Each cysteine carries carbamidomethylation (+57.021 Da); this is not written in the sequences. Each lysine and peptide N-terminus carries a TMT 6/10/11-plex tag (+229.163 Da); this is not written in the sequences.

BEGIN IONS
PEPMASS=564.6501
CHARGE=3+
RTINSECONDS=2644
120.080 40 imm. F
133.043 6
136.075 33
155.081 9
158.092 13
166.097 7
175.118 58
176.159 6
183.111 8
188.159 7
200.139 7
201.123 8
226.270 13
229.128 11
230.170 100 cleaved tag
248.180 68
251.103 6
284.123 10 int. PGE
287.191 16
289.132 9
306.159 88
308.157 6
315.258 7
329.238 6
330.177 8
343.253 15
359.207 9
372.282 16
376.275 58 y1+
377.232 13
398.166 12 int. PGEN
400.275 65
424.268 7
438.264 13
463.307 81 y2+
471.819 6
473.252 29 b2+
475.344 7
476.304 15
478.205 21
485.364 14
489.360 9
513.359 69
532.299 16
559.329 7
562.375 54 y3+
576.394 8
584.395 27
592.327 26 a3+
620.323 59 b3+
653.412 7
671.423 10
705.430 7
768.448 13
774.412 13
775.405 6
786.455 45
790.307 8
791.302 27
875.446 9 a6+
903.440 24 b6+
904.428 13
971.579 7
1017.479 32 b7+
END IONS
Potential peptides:
1. ENFPGENIVSK	confident
Chemical formula: C70[13C]8H124N16[15N]2O23
Theoretical neutral mass: 1690.9296 Da
Error: -0.7 ppm
Intensity explained: 37%
Backbone bonds with an ion: 7 of 10
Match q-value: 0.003
Protein: Histidine protein methyltransferase 1 homolog (METTL18, O95568)
Position in protein: 139-149
Neutral mass: 1690.928 Da
Residues the ladder does not order: E1-N2, P4-E6

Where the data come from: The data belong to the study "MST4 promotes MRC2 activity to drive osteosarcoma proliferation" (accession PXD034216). This one is from Homo sapiens. Experimental condition: strain: SaOS-2; material: osteosarcoma cells; tmt mix: MST4 overexpression and empty vector control, three replicates each. Protein digestion was performed with trypsin. Instrument = Orbitrap Fusion; fragmentation = HCD.